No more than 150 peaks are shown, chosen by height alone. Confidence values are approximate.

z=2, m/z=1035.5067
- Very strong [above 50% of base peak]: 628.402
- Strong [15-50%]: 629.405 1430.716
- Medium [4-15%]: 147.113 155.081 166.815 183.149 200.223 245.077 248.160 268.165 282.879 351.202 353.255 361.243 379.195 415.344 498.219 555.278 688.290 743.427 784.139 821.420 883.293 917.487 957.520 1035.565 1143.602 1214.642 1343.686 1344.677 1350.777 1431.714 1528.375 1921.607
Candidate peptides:
#1 DEQGPISEAWDVDPGLITK - 0.99
Chemical formula: C91H140N22O33
Monoisotopic mass: 2068.9953 Da
Bonds covered: 11 of 18
Protein match: Striatin (STRN, A0A671UC45)
Protein positions: 307-325
Taxon: Sparus aurata
Measured neutral mass: 2068.999 Da
Residues whose order the peaks leave open: D1-E2, Q3-I6, D11-V12, P14-L16
Assignments: y1 147.11, int GP 155.08, b2 245.08, y2 248.16, int GPI 268.17, y3 361.24, y6 628.40, y6 13C 629.41, y7 743.43, y9 957.52, y10 1143.60, y11 1214.64, y12 1343.69, y13 1430.72, y13 13C 1431.71

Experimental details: The sample comes from Sparus aurata. Sample conditions: material: skin mucus; treatment: hypoxia. Peptides were generated by digestion with trypsin. Instrument | Q Exactive.